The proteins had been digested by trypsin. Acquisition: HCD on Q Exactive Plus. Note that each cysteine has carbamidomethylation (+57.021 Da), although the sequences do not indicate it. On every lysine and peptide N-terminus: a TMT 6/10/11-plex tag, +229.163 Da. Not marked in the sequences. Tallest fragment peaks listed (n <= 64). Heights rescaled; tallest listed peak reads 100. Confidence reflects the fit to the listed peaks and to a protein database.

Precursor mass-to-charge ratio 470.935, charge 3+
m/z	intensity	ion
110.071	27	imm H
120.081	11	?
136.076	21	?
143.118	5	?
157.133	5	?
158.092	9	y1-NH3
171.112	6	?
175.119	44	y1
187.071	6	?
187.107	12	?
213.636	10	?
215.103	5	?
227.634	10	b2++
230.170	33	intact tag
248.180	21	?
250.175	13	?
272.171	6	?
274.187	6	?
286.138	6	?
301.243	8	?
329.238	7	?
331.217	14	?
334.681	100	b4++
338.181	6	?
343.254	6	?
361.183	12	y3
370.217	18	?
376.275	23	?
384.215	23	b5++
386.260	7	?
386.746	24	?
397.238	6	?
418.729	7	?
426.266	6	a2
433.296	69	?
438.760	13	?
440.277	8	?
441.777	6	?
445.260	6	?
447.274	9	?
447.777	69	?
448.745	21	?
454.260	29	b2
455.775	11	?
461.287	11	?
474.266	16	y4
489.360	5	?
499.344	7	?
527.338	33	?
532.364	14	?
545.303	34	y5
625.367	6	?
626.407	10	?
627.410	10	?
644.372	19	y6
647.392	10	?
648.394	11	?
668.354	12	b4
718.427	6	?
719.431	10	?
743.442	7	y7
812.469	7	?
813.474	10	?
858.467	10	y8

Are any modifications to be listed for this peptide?
No reportable modification.

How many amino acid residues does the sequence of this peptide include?
Its length is 11 residues.

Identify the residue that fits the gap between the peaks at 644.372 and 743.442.
The distance between the peaks is 99.070, which fits the residue mass of valine (V), 99.068.

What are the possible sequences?
SHVDVVALGER
Chance of being right: 99%